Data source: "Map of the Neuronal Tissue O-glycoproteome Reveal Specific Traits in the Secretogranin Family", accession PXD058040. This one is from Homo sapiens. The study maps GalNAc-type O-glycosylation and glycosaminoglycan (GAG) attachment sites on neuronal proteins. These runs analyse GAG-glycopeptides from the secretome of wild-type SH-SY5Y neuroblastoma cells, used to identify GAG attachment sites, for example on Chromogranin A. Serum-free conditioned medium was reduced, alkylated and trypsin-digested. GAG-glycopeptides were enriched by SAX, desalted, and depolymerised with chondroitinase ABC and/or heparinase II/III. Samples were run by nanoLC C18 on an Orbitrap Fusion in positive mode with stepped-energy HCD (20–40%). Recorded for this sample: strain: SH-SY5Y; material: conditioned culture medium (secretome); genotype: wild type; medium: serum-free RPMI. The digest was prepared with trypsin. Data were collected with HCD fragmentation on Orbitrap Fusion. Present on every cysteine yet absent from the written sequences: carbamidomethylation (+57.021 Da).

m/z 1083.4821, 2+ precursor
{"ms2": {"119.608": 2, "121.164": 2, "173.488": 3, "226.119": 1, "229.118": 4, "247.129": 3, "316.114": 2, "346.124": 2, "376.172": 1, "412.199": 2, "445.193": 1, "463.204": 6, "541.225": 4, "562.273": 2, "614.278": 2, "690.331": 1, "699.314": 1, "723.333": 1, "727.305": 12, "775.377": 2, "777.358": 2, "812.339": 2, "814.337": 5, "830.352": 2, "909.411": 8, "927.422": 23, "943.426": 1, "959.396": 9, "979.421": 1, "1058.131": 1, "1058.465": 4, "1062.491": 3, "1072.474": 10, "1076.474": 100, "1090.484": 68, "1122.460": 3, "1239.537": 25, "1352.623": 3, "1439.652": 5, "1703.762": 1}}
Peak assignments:
* 226.12 = int. PQ
* 229.12 = y2-H2O
* 247.13 = y2
* 316.11 = b3
* 346.12 = int. SEE
* 376.17 = y3
* 412.20 = int. PQW
* 445.19 = y4-H2O
* 463.20 = y4
* 541.23 = b5
* 562.27 = y5
* 614.28 = int. PSDSQV
* 690.33 = y6
* 699.31 = a6
* 727.31 = b6
* 775.38 = int. PQWSLY
* 777.36 = y7
* 814.34 = b7
* 909.41 = b8-H2O
* 927.42 = b8
* 979.42 = y9
* 1058.47 = y10-H2O
* 1062.49 = a9
* 1072.47 = b9-H2O
* 1076.47 = y10
* 1090.48 = b9
* 1239.54 = y11
* 1352.62 = y12
* 1439.65 = y13
* 1703.76 = b15
Proposed peptide: ADEPQWSLYPSDSQVSEEV [near certain, 99%]
PTMs: none; Chemical formula: C94H136N22O37; Calculated monoisotopic mass: 2164.9437 Da; Precursor mass error: +2.8 ppm; Explained intensity: 92%; Cleavages seen: 13 of 18; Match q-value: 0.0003; Protein match: Secretogranin-1 (CHGB, P05060); Protein positions: 134-152; Taxon: Homo sapiens